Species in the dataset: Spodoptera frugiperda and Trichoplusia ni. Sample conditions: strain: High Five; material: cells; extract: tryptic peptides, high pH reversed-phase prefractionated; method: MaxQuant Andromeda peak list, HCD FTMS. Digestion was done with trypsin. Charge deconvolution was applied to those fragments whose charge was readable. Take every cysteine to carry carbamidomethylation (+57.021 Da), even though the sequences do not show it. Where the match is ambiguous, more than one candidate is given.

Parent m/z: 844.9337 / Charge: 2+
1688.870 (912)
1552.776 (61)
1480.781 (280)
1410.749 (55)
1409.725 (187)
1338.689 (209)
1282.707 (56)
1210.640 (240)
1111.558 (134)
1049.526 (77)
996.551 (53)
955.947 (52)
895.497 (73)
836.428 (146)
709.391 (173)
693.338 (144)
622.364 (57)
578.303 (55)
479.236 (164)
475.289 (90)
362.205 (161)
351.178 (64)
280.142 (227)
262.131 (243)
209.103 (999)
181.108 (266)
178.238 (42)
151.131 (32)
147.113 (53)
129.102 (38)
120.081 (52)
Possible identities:
1) HAAAGAVDTSVSFLGSAK, 99%
Mods: none
Mass error: -0.1 ppm
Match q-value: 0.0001
Protein match: Perilipin-4-like isoform X1 (LOC113502218, A0A7E5WFK9)
Protein positions: 884-901
Observed mass: 1687.853 Da
Stretches of unproven order: H1-A2, G5-A6, S10-V11, G15-A17
Marked peaks:
1688.870 (912) parent+
1552.776 (61) ?
1480.781 (280) y16+
1410.749 (55) ?
1409.725 (187) y15+
1338.689 (209) y14+
1282.707 (56) ?
1210.640 (240) y12+
1111.558 (134) y11+
1049.526 (77) ?
996.551 (53) y10+
955.947 (52) ?
895.497 (73) y9+
836.428 (146) parent-NH3++
709.391 (173) y7+
693.338 (144) b8+
622.364 (57) y6+
578.303 (55) b7+
479.236 (164) b6+
475.289 (90) y5+
362.205 (161) y4+
351.178 (64) b4+
280.142 (227) b3+
262.131 (243) b3-H2O+
209.103 (999) b2+
181.108 (266) a2+
178.238 (42) ?
151.131 (32) ?
147.113 (53) y1+
129.102 (38) y1-H2O+
120.081 (52) imm(F)